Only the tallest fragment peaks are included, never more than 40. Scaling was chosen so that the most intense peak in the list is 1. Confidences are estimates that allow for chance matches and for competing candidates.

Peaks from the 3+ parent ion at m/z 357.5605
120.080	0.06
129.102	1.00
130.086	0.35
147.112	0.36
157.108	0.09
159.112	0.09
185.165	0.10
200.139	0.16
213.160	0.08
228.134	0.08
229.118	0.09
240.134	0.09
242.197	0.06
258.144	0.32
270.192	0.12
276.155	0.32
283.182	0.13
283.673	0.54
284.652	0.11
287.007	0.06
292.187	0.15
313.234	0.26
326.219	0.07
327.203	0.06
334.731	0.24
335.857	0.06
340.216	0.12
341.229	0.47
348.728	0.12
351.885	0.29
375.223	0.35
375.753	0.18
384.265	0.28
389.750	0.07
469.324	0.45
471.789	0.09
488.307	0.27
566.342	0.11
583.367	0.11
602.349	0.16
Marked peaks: y1 +K at 147.11, y2 +E at 276.16, y3 +V at 375.22, y4 +L at 488.31, y5 +N at 602.35, b2 +RI at 270.19, b3 +A at 341.23, b4 +K at 469.32, b5 +N at 583.37, b5 2+ at 292.19, b6 2+ +L at 348.73, y1-H2O at 129.10, y1-NH3 at 130.09, y2-H2O at 258.14, b5-NH3 at 566.34, b5-H2O 2+ at 283.18, b5-NH3 2+ at 283.67, b6-NH3 2+ at 340.22, b7-NH3 2+ at 389.75, a2 at 242.20, a3 at 313.23, precursor-NH3 3+ at 351.89, internal LV-CO at 185.17, internal AK at 200.14, internal LV at 213.16, internal NL at 228.13, internal VE at 229.12, internal NLV at 327.20
Sequence: RIAKNLVEK
Conf.: 0.75
Alternatives: RLAKNLVEK [0.20]
Observed mass: 1069.660 Da

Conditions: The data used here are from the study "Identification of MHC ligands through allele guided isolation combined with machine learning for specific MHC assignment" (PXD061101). Sample from Homo sapiens. Prep note: protease digestion skipped. Precursors were fragmented using HCD; instrument: Q Exactive.